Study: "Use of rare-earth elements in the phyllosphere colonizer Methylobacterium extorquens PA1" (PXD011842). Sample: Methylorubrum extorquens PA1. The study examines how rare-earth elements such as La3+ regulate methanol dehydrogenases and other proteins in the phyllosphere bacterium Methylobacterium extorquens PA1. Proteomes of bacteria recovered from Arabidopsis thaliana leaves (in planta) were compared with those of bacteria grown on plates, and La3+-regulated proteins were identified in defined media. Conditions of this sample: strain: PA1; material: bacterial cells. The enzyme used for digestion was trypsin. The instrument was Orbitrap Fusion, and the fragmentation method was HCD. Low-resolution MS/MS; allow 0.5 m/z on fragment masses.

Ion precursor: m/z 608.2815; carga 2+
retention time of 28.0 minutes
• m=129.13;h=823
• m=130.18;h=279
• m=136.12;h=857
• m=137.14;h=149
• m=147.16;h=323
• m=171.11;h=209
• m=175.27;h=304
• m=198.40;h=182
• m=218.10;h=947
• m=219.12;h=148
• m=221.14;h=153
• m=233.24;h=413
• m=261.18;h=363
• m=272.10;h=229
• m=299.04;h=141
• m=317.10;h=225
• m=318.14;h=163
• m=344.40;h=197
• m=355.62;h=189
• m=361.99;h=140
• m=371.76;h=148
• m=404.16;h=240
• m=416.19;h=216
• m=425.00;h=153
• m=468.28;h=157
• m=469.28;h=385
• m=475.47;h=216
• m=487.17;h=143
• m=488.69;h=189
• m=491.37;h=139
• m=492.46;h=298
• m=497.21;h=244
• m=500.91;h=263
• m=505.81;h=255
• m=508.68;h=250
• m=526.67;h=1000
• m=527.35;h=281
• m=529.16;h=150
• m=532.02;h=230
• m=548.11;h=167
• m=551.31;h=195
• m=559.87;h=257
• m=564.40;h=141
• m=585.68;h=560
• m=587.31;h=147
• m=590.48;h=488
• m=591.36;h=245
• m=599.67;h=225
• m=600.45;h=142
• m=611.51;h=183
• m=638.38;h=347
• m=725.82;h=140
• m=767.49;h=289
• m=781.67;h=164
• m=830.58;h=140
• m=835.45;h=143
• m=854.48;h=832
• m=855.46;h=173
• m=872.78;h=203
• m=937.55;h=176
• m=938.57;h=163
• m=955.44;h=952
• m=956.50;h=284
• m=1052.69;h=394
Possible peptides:
1. YPTSEYAADAK - firm
Modifications: none | Formula: C54H78N12O20 | Calculated mass: 1214.5455 Da | Precursor error: +2.4 ppm | Explained intensity: 40% | Bonds covered: 8 of 10 | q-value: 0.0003 | Protein: Outer membrane protein assembly factor BamD (bamD, A0A2N9AQJ1) | Location: 160-170 | Measured neutral mass: 1214.548 Da
What each peak is:
ion	m/z
y1-H2O	129.13
y1	147.16
y2	218.10
a2	233.24
b2	261.18
y4	404.16
y10 2+	526.67
y6	638.38
y7	767.49
y8	854.48
y8 isotope	855.46
y9	955.44
y9 isotope	956.50
y10	1052.69